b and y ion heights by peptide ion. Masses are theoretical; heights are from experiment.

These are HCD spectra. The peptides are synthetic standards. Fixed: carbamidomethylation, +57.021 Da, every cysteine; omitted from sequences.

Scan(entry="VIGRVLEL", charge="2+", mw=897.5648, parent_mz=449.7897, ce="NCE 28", ions=[(132.102, 12, "y1+"), (213.160, 11, "b2+"), (213.645, 1, "b4++"), (261.145, 2, "y2+"), (263.179, 1, "b5++"), (270.181, 1, "b3+"), (319.721, 1, "b6++"), (374.229, 1, "y3+"), (384.242, 1, "b7++"), (400.255, 2, "y7++"), (426.282, 4, "b4+"), (473.297, 1, "y4+"), (525.351, 3, "b5+"), (629.398, 1, "y5+"), (638.435, 13, "b6+"), (686.420, 100, "y6+"), (767.477, 20, "b7+"), (799.504, 26, "y7+")])

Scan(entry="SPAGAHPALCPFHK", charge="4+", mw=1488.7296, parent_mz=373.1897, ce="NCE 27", ions=[(142.589, 1, "y2++"), (147.113, 13, "y1+"), (185.092, 20, "b2+"), (256.129, 3, "b3+"), (261.127, 4, "b6++"), (264.650, 15, "y4++"), (284.172, 40, "y2+"), (323.837, 55, "y8+++"), (344.665, 5, "y5++"), (345.172, 17, "b8++"), (369.524, 3, "y9+++"), (384.188, 5, "b5+"), (393.203, 3, "y10+++"), (401.207, 6, "y6++"), (401.714, 7, "b9++"), (412.210, 12, "y11+++"), (431.240, 17, "y3+"), (435.889, 26, "y12+++"), (436.726, 8, "y7++"), (468.240, 14, "y13+++"), (481.729, 3, "b10++"), (485.252, 43, "y8++"), (521.247, 5, "b6+"), (528.293, 100, "y4+"), (553.782, 8, "y9++"), (617.811, 25, "y11++"), (653.330, 13, "y12++"), (672.319, 2, "b13++"), (688.324, 19, "y5+"), (689.337, 11, "b8+"), (801.408, 17, "y6+"), (802.421, 8, "b9+"), (872.445, 13, "y7+"), (969.497, 24, "y8+")])

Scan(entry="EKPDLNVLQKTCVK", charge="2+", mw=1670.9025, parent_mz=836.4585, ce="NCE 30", ions=[(147.113, 4, "y1+"), (246.181, 3, "y2+"), (258.145, 2, "b2+"), (355.198, 1, "b3+"), (406.212, 5, "y3+"), (470.225, 3, "b4+"), (507.260, 9, "y4+"), (545.308, 1, "y9++"), (583.309, 3, "b5+"), (601.850, 7, "y10++"), (635.354, 9, "y5+"), (659.363, 3, "y11++"), (697.352, 1, "b6+"), (707.890, 100, "y12++"), (713.872, 1, "b12++"), (763.406, 13, "b13++"), (763.413, 13, "y6+"), (771.937, 8, "y13++"), (796.420, 3, "b7+"), (876.497, 20, "y7+"), (909.504, 1, "b8+"), (975.566, 8, "y8+"), (1037.563, 1, "b9+"), (1089.609, 12, "y9+"), (1165.658, 2, "b10+"), (1202.693, 7, "y10+"), (1317.719, 3, "y11+"), (1414.772, 27, "y12+"), (1525.804, 1, "b13+")])

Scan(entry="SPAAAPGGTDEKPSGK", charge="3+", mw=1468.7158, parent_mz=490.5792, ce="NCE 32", ions=[(147.113, 3, "y1+"), (185.092, 16, "b2+"), (204.134, 3, "y2+"), (256.129, 14, "b3+"), (291.166, 2, "y3+"), (323.182, 2, "y6++"), (327.166, 9, "b4+"), (380.695, 2, "y7++"), (388.219, 17, "y4+"), (398.203, 8, "b5+"), (431.219, 2, "y8++"), (459.730, 3, "y9++"), (488.241, 6, "y10++"), (516.314, 3, "y5+"), (536.767, 100, "y11++"), (572.286, 21, "y12++"), (607.804, 6, "y13++"), (643.323, 9, "y14++"), (645.357, 7, "y6+"), (691.849, 2, "y15++"), (760.384, 5, "y7+"), (861.431, 2, "y8+"), (918.453, 4, "y9+"), (975.474, 10, "y10+"), (1072.527, 7, "y11+")])

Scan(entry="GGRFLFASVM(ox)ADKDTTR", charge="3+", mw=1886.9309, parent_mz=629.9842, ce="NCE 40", ions=[(115.050, 4, "b2+"), (175.119, 53, "y1+"), (266.156, 2, "b5++"), (271.151, 23, "b3+"), (276.167, 15, "y2+"), (310.672, 11, "y5++"), (339.690, 4, "b6++"), (368.185, 10, "y6++"), (375.208, 5, "b7++"), (377.214, 100, "y3+"), (403.704, 11, "y7++"), (418.220, 13, "b4+"), (418.724, 6, "b8++"), (477.221, 9, "y8++"), (492.241, 53, "y4+"), (526.756, 2, "y9++"), (531.304, 35, "b5+"), (570.272, 2, "y10++"), (605.790, 1, "y11++"), (620.336, 74, "y5+"), (678.372, 33, "b6+"), (735.363, 33, "y6+"), (749.409, 31, "b7+"), (806.400, 46, "y7+"), (836.441, 52, "b8+"), (935.510, 12, "b9+"), (953.436, 6, "y8+"), (1052.504, 1, "y9+"), (1082.545, 1, "b10+"), (1139.536, 1, "y10+"), (1268.609, 1, "b12+")])

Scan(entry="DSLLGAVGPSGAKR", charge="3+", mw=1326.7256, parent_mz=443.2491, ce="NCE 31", ions=[(175.119, 14, "y1+"), (203.066, 18, "b2+"), (216.140, 1, "y4++"), (259.656, 1, "y5++"), (303.214, 2, "y2+"), (308.182, 34, "y6++"), (316.150, 20, "b3+"), (336.693, 77, "y7++"), (374.251, 2, "y3+"), (386.227, 43, "y8++"), (421.746, 13, "y9++"), (429.234, 2, "b4+"), (431.272, 12, "y4+"), (450.257, 64, "y10++"), (486.256, 1, "b5+"), (506.799, 30, "y11++"), (518.305, 15, "y5+"), (557.293, 2, "b6+"), (563.341, 3, "y12++"), (577.314, 1, "b13++"), (615.357, 53, "y6+"), (656.361, 1, "b7+"), (672.379, 100, "y7+"), (771.447, 27, "y8+"), (842.484, 3, "y9+"), (899.506, 9, "y10+")])